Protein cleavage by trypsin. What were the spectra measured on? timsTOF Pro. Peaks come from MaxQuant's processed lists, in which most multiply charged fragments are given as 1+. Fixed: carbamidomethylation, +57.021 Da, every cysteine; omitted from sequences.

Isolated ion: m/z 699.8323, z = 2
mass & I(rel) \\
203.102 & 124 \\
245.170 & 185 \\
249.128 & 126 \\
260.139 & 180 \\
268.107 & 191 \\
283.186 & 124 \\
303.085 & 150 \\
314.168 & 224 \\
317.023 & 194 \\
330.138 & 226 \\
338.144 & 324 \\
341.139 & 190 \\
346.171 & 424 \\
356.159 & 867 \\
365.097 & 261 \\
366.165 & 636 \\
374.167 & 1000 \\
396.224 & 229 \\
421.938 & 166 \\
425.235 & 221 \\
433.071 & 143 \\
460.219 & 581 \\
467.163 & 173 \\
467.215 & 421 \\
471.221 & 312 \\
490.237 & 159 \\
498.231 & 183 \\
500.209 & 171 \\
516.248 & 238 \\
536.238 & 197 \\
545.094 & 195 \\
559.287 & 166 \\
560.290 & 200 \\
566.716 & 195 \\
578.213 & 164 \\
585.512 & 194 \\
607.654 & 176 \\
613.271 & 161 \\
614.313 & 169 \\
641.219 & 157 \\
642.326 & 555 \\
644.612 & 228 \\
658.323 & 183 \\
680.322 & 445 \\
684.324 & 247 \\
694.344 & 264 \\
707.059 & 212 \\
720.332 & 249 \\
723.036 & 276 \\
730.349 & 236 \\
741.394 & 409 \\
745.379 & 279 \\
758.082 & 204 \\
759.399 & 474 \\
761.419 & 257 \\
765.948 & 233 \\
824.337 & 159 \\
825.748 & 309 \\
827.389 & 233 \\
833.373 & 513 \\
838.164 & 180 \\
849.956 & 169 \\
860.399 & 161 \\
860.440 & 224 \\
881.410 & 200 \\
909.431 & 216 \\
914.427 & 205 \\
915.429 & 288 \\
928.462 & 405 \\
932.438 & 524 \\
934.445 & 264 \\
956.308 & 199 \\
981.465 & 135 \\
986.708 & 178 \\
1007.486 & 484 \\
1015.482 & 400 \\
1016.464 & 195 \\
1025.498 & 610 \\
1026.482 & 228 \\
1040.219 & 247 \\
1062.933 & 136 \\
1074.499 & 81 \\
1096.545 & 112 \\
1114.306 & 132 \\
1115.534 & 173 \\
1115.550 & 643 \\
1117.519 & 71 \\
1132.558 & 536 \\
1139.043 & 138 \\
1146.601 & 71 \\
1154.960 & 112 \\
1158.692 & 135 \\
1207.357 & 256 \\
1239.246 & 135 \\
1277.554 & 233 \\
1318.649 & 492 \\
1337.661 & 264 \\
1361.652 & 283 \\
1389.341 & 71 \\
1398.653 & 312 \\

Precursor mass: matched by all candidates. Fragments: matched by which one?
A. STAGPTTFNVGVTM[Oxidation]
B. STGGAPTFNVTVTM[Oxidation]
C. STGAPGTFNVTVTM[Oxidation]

Answer B: STGGAPTFNVTVTM[Oxidation].

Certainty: 0.99
Fragment ions: y2-CH4SO = 203.102, a5 = 346.171, b5-H2O = 356.159, y3 = 366.165, b5 = 374.167, internal-PTFN = 460.219, y4 = 467.215, b6 = 471.221, internal-PTFNV = 559.287, y6 = 680.322, y7 = 827.389, b9 = 833.373, b10-H2O = 914.427, b10-NH3 = 915.429, y8 = 928.462, b10 = 932.438, y9-H2O = 1007.486, b11-H2O = 1015.482, b11-NH3 = 1016.464, y9 = 1025.498, y10 = 1096.545, b12-NH3 = 1115.534, b12 = 1132.558, p = 1398.653